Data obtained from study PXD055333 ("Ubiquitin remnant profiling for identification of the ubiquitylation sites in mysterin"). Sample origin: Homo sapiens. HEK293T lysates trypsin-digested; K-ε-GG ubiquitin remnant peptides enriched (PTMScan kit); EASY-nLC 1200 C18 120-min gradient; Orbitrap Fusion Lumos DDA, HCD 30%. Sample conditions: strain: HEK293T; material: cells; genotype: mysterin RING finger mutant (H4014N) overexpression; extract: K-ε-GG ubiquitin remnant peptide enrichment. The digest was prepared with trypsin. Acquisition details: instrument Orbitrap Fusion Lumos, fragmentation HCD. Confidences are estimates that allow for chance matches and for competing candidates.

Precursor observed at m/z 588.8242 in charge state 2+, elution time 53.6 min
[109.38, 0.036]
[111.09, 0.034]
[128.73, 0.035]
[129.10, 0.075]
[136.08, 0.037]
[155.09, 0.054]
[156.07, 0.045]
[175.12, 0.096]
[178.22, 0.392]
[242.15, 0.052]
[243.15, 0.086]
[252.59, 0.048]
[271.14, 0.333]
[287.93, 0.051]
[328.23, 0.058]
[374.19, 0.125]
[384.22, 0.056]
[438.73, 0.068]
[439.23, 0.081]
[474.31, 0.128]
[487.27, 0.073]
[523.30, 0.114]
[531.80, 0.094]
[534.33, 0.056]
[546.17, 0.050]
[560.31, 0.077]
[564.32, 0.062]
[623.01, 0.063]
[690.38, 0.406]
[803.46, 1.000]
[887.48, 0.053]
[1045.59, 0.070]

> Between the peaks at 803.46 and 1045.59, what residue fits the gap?
The peaks are 242.13 apart, matching lysine (K) with a diglycine remnant of ubiquitin with residue mass 242.14.

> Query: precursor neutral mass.
By the relation M = (m/z − 1.00728) × 2, M is 1175.634 Da.

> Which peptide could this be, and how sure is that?
MK(gg)LTDSVLR
P(correct): 99%
Other candidates: none in contention

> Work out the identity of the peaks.
175.12 is y1 +R, 474.31 is y4 +SVL, 690.38 is y6 +TD, 803.46 is y7 +L, 1045.59 is y8 +K(gg), 523.30 is y8++, 374.19 is b2 +MK(gg), 487.27 is b3 +L

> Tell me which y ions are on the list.
y1, y4, y6, y7 and y8.